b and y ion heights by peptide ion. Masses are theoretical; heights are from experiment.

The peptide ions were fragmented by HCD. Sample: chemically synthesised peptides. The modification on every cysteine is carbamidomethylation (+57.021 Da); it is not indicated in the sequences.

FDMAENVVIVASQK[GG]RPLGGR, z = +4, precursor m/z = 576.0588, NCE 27
ion 263.103: 0.140 [b2]
ion 394.143: 0.040 [b3]
ion 395.227: 0.020 [y10^3]
ion 428.249: 0.020 [y11^3]
ion 465.944: 0.040 [y12^3]
ion 498.967: 0.050 [y13^3]
ion 499.299: 0.020 [y5]
ion 513.302: 0.040 [y8^2]
ion 556.818: 0.160 [y9^2]
ion 570.004: 0.020 [y15^3]
ion 592.336: 0.430 [y10^2]
ion 613.018: 0.020 [y16^3]
ion 636.697: 0.030 [y17^3]
ion 641.871: 0.610 [y11^2]
ion 680.377: 0.060 [y18^3]
ion 698.413: 1.000 [y12^2]
ion 708.266: 0.120 [b6]
ion 747.947: 0.450 [y13^2]
ion 797.481: 0.060 [y14^2]
ion 807.334: 0.140 [b7]
ion 854.502: 0.090 [y15^2]
ion 906.403: 0.080 [b8]
ion 919.024: 0.080 [y16^2]
ion 954.542: 0.070 [y17^2]

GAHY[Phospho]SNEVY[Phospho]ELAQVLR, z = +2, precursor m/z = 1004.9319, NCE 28
ion 175.119: 0.220 [y1]
ion 266.125: 0.460 [b3]
ion 288.203: 0.120 [y2]
ion 387.271: 0.090 [y3]
ion 509.154: 0.550 [b4]
ion 515.330: 0.130 [y4]
ion 586.367: 0.300 [y5]
ion 596.186: 0.080 [b5]
ion 699.451: 0.160 [y6]
ion 710.229: 0.080 [b6]
ion 828.494: 0.120 [y7]
ion 839.272: 0.270 [b7]
ion 938.340: 0.210 [b8]
ion 940.903: 1.000 [y14^2]
ion 976.421: 0.100 [y15^2]
ion 1071.523: 0.460 [y8]
ion 1170.592: 0.340 [y9]
ion 1413.677: 0.120 [y11]
ion 1494.534: 0.080 [b12]
ion 1500.709: 0.460 [y12]
ion 1743.739: 0.270 [y13]

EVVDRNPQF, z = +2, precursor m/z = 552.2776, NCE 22
ion 166.086: 0.350 [y1]
ion 229.118: 0.580 [b2]
ion 294.145: 0.040 [y2]
ion 300.161: 0.040 [b5^2]
ion 328.187: 0.090 [b3]
ion 391.198: 0.490 [y3]
ion 405.709: 0.240 [b7^2]
ion 438.222: 0.280 [y7^2]
ion 443.214: 0.030 [b4]
ion 469.738: 0.630 [b8^2]
ion 487.756: 0.040 [y8^2]
ion 505.241: 0.080 [y4]
ion 599.315: 0.090 [b5]
ion 661.342: 0.100 [y5]
ion 713.358: 0.440 [b6]
ion 776.369: 0.500 [y6]
ion 810.410: 0.040 [b7]
ion 875.437: 1.000 [y7]
ion 938.469: 0.150 [b8]

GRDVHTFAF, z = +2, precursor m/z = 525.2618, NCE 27
ion 166.086: 0.090 [y1]
ion 237.123: 0.120 [y2]
ion 283.146: 0.090 [b5^2]
ion 311.653: 0.070 [y5^2]
ion 329.157: 0.060 [b3]
ion 333.670: 0.480 [b6^2]
ion 384.192: 0.160 [y3]
ion 407.204: 0.610 [b7^2]
ion 428.225: 0.040 [b4]
ion 442.722: 1.000 [b8^2]
ion 485.239: 0.030 [y4]
ion 565.284: 0.240 [b5]
ion 622.298: 0.090 [y5]
ion 666.332: 0.160 [b6]
ion 721.367: 0.010 [y6]
ion 813.400: 0.090 [b7]
ion 884.437: 0.050 [b8]

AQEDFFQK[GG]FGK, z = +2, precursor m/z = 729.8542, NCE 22
ion 147.113: 0.100 [y1]
ion 200.103: 0.790 [b2]
ion 204.134: 0.280 [y2]
ion 329.146: 0.270 [b3]
ion 351.203: 0.270 [y3]
ion 444.173: 0.190 [b4]
ion 591.241: 0.140 [b5]
ion 593.341: 0.320 [y4]
ion 630.306: 0.380 [y9^2]
ion 694.336: 0.200 [y10^2]
ion 738.309: 0.110 [b6]
ion 866.368: 0.140 [b7]
ion 868.468: 0.580 [y6]
ion 1015.536: 0.430 [y7]
ion 1108.506: 0.270 [b8]
ion 1130.563: 0.600 [y8]
ion 1259.605: 1.000 [y9]